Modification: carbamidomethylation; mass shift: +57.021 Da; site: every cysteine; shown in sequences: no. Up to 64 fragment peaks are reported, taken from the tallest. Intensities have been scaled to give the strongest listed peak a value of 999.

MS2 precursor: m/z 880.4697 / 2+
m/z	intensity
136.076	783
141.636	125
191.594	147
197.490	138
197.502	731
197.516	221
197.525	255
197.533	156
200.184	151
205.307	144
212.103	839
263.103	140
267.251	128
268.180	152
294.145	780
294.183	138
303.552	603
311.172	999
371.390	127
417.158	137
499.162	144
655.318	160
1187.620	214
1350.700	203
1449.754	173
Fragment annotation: 136.076 is imm. Y; 212.103 is b2; 294.145 is b3-17; 294.183 is y2; 311.172 is b3; 1187.620 is y11; 1350.700 is y12; 1449.754 is y13
Match: NPVVYGVFTTTSSIFK [90%]
Modified residues: none; Mass error: +3.2 ppm; Bond coverage: 5 of 15; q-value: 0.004; Protein match: Semaphorin 3D (SEMA3D, A0A9L0R1D2); Protein positions: 498-513; Organism: Equus caballus; Precursor neutral mass: 1758.925 Da; Order not shown by the fragments: N1-P2, G6-I14, F15-K16

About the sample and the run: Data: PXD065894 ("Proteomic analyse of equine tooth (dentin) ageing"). The sample was sourced from Equus caballus. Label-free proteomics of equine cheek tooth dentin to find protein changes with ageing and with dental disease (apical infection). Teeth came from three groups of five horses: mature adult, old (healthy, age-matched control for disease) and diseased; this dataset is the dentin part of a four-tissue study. Sample conditions: material: dentin. Protease: trypsin. Run on Q Exactive HF.